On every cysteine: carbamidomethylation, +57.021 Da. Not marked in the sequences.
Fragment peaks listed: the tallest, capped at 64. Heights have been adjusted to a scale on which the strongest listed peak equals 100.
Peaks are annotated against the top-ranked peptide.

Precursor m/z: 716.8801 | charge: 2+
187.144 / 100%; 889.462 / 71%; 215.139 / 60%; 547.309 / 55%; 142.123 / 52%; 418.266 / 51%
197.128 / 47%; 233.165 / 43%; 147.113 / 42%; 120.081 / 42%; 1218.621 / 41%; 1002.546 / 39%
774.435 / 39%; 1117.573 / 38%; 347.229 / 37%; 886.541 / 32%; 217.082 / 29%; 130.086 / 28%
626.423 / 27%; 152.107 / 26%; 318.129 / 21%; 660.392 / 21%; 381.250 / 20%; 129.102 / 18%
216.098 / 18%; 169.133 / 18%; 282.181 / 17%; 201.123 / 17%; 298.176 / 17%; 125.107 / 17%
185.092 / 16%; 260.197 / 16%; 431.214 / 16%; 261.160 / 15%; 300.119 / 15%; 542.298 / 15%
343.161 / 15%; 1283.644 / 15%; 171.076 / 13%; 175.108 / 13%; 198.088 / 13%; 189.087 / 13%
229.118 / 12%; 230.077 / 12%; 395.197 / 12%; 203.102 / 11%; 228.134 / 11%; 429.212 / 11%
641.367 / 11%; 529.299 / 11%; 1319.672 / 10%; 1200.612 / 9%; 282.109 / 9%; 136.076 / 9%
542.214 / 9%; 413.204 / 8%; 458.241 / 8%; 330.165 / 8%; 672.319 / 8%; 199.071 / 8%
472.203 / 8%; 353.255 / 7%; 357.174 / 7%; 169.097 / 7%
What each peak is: 147.113 [y1], 260.197 [y2], 347.229 [y3], 418.266 [y4], 547.309 [y5], 660.392 [y6], 774.435 [y7], 889.462 [y8], 1002.546 [y9], 1117.573 [y10], 1218.621 [y11], 1319.672 [y12], 215.139 [b2], 431.214 [b4], 129.102 [y1-H2O], 130.086 [y1-NH3], 529.299 [y5-H2O], 1200.612 [y11-H2O], 197.128 [b2-H2O], 298.176 [b3-H2O], 413.204 [b4-H2O], 187.144 [a2], 175.108 [int(TT-CO)], 185.092 [int(TT-H2O)], 189.087 [int(TD-CO)], 199.071 [int(TD-H2O)], 201.123 [int(SI)], 203.102 [int(TT)], 217.082 [int(TD)], 228.134 [int(NI)], 229.118 [int(DL)], 230.077 [int(DN)], 300.119 [int(TTD-H2O)], 318.129 [int(TTD)], 330.165 [int(TDL)], 343.161 [int(LDN)], 357.174 [int(NIE)], 472.203 [int(DNIE)]
Top hit: LTTDLDNIEASIK
Probability: 0.99
Calculated monoisotopic mass: 1431.7457 Da; Precursor mass error: -0.0 ppm; Bonds covered: 12 of 12; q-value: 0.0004; Protein: procollagen-proline 4-dioxygenase (LOC118282117, A0A2H1V446); Residues: 97-109; Stretches of unproven order: none

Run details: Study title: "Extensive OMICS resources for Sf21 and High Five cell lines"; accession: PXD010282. Species in the dataset: Spodoptera frugiperda and Trichoplusia ni. Experimental condition: strain: Sf21; material: cells; extract: tryptic peptides, high pH reversed-phase prefractionated; method: MaxQuant Andromeda peak list, HCD FTMS. Cleaved with trypsin. Fragment peaks have been charge-reduced to 1+ wherever their charge could be determined.